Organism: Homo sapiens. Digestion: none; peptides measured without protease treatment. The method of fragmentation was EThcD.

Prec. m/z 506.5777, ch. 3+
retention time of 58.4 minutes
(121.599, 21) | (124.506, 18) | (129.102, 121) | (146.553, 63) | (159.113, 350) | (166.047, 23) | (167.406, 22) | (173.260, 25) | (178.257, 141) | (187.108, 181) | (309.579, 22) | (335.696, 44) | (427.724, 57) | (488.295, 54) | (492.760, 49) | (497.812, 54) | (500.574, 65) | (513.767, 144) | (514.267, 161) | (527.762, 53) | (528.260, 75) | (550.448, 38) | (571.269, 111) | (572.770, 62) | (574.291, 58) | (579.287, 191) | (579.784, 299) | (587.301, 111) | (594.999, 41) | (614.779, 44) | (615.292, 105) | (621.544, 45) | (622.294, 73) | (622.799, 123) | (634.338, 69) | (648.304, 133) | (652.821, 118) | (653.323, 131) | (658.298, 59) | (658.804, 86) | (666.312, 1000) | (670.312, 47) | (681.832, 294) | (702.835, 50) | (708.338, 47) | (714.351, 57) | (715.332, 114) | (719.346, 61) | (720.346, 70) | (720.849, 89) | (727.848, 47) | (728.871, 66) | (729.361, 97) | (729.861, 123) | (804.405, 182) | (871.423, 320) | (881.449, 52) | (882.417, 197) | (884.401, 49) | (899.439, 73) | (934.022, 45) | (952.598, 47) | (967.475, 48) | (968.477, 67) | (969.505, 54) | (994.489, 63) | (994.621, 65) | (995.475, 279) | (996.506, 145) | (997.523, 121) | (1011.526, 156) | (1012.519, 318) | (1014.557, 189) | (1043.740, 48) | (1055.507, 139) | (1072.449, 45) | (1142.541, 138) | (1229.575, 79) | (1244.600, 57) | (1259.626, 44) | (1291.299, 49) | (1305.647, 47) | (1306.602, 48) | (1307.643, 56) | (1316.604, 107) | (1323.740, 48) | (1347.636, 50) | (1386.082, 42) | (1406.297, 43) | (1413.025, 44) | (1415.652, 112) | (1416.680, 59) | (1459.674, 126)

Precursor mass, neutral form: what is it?
That works out to 1516.711 Da: (m/z − 1.00728) × 3.

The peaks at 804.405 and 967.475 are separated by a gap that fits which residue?
Observed 163.070, residue mass 163.063, matched to tyrosine (Y).

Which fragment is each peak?
159.113 (a2); 187.108 (b2); 500.574 (prec-H2O+++); 514.267 (c9++); 527.762 (z9++); 571.269 (b10++); 579.287 (y10++); 579.784 (c10++); 614.779 (z11++); 622.799 (y11++); 648.304 (z6); 653.323 (c11++); 658.298 (z12++); 658.804 (z12++ iso1); 666.312 (y12++); 681.832 (c12++); 715.332 (c7); 804.405 (z7); 871.423 (c8); 967.475 (z8); 968.477 (z8+H); 1055.507 (z9+H); 1142.541 (z10+H); 1229.575 (z11+H); 1244.600 (y11); 1305.647 (c11); 1316.604 (z12+H)

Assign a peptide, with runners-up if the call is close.
SVSSSSYRRMFGGP (99%)

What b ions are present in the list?
b2 and b10.